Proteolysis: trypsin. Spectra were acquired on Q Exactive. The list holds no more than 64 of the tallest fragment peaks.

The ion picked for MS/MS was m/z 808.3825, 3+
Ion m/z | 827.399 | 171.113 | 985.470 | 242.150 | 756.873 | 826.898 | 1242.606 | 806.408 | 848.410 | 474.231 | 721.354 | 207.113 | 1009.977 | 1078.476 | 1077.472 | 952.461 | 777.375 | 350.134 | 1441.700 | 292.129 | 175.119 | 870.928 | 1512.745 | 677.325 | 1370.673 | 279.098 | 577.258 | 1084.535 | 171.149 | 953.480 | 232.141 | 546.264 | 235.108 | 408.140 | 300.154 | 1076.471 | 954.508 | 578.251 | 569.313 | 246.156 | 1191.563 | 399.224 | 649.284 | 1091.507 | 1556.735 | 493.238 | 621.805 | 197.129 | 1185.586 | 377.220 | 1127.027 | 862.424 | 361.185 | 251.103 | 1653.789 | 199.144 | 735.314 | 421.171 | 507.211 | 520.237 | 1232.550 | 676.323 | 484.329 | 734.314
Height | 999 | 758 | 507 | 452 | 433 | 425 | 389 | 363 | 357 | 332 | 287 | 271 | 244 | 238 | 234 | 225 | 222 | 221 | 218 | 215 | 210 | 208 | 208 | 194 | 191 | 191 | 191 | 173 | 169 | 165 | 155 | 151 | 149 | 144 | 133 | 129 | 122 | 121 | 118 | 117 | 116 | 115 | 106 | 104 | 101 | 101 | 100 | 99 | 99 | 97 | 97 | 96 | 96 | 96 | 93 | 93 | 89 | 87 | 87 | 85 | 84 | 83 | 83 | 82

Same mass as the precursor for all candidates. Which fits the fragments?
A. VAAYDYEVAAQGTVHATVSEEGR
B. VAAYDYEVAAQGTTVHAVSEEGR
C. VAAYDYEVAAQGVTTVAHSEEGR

A
Per candidate, the matched b and y ions number 27 for A, 23 for B and 23 for C.

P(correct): 0.90
Ions assigned: 171.113 b2; 985.470 y9; 242.150 b3; 756.873 y15^2+; 1242.606 y12; 806.408 y16^2+; 848.410 y8; 721.354 y14^2+; 207.113 internal AY-CO; 1009.977 y19^2+; 952.461 y18^2+; 777.375 y7; 350.134 internal AYD; 1441.700 y14; 175.119 y1; 870.928 y17^2+; 1512.745 y15; 677.325 y13-NH3^2+; 1370.673 y13; 279.098 internal YD; 577.258 y5; 1084.535 y10; 232.141 y2; 235.108 internal AY; 408.140 internal DYE; 300.154 internal EVA; 1091.507 y20^2+; 493.238 y9^2+; 621.805 y12^2+; 1185.586 y11; 1127.027 y21^2+; 862.424 y17-NH3^2+; 361.185 y3; 251.103 internal YD-CO; 421.171 internal AAYD; 507.211 internal DYEV; 520.237 b5; 676.323 y6